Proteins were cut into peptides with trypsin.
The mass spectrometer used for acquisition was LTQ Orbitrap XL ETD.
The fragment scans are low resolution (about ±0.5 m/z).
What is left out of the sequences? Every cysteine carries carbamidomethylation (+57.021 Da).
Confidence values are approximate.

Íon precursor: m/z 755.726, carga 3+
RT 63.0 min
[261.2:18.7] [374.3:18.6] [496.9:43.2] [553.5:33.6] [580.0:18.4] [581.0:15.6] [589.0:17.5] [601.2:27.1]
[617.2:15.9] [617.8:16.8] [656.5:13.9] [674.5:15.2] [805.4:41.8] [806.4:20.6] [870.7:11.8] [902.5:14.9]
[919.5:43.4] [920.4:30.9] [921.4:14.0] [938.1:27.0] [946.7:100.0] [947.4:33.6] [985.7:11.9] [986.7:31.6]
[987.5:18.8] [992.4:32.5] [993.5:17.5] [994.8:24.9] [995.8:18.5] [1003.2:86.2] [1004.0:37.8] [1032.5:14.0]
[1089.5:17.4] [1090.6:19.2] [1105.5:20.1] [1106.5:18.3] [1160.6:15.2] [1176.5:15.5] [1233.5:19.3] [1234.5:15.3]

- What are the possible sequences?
  FQSGSSAQQAIAGLNGFNILNK [high]

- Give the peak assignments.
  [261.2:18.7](y2) [374.3:18.6](y3) [496.9:43.2](b10^2) [553.5:33.6](b11^2) [580.0:18.4](b12-H2O^2) [581.0:15.6](none) [589.0:17.5](b12^2) [601.2:27.1](y5)
[617.2:15.9](b13^2) [617.8:16.8](none) [656.5:13.9](none) [674.5:15.2](none) [805.4:41.8](y7) [806.4:20.6](y7 iso1) [870.7:11.8](none) [902.5:14.9](y8-NH3)
[919.5:43.4](y8) [920.4:30.9](y8 iso1) [921.4:14.0](none) [938.1:27.0](none) [946.7:100.0](b19^2) [947.4:33.6](none) [985.7:11.9](none) [986.7:31.6](y20-H2O^2)
[987.5:18.8](none) [992.4:32.5](b10) [993.5:17.5](b10 iso1) [994.8:24.9](none) [995.8:18.5](none) [1003.2:86.2](b20^2) [1004.0:37.8](none) [1032.5:14.0](y9)
[1089.5:17.4](y10) [1090.6:19.2](none) [1105.5:20.1](b11) [1106.5:18.3](none) [1160.6:15.2](y11) [1176.5:15.5](b12) [1233.5:19.3](b13) [1234.5:15.3](b13 iso1)